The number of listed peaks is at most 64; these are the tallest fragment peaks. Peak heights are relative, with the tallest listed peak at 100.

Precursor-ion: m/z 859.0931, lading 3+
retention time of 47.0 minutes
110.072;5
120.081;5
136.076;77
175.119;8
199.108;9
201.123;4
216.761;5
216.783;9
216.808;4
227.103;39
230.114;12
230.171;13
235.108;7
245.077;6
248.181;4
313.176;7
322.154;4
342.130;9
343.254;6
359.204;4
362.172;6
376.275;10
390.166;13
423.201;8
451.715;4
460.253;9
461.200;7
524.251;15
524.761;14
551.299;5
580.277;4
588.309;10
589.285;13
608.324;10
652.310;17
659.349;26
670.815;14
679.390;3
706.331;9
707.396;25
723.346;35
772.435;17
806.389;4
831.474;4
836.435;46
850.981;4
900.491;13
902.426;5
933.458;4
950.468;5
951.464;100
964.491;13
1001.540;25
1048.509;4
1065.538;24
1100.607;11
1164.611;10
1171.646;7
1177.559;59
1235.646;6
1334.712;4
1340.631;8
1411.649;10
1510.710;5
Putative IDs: {"(tmt)-ASYGVEDPEYAVTQLAQTTM(ox)R": 0.99}
Modifications: a TMT 6/10/11-plex tag on the N-terminus and oxidation on M20
Calculated mass: 2574.2475 Da
Explained intensity: 87%
Backbone bonds with an ion: 17 of 20
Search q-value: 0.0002
Taxon: Rattus norvegicus
Measured neutral mass: 2574.257 Da
Order not fixed by the main ion series: A1-Y3, Q14-L15
Explained peaks:
* 175.119 = y1
* 322.154 = y2
* 423.201 = y3
* 524.251 = y4
* 652.310 = y5
* 723.346 = y6
* 362.172 = y6++
* 964.491 = y8
* 1065.538 = y9
* 1164.611 = y10
* 1235.646 = y11
* 551.299 = b3
* 608.324 = b4
* 707.396 = b5
* 836.435 = b6
* 951.464 = b7
* 1048.509 = b8
* 1177.559 = b9
* 1340.631 = b10
* 1411.649 = b11
* 1510.710 = b12
* 359.204 = y3-CH4SO
* 460.253 = y4-CH4SO
* 588.309 = y5-CH4SO
* 659.349 = y6-CH4SO
* 706.331 = y6-NH3
* 772.435 = y7-CH4SO
* 900.491 = y8-CH4SO
* 1001.540 = y9-CH4SO
* 524.761 = y9-NH3++
* 1100.607 = y10-CH4SO
* 1171.646 = y11-CH4SO
* 1334.712 = y12-CH4SO
* 933.458 = b7-H2O
* 199.108 = internal PE-CO
* 201.123 = internal VT
* 227.103 = internal PE
* 230.114 = internal TQ
* 235.108 = internal YA
* 245.077 = internal ED
* 342.130 = internal EDP
* 390.166 = internal PEY
* 461.200 = internal PEYA
* 136.076 = immonium Y
* 230.171 = intact tag

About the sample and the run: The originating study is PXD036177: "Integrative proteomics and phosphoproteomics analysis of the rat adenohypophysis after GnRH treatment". Taxon: Rattus norvegicus. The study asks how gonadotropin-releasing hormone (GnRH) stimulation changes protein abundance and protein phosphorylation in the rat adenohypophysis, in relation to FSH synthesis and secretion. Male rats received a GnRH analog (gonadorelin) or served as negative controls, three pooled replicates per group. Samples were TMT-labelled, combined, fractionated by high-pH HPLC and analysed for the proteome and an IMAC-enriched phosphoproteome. Sample conditions: material: adenohypophysis; multiplexed conditions: negative control and GnRH (gonadorelin) treated. The peptides result from digestion with trypsin. Spectra were recorded on Q Exactive HF using HCD fragmentation.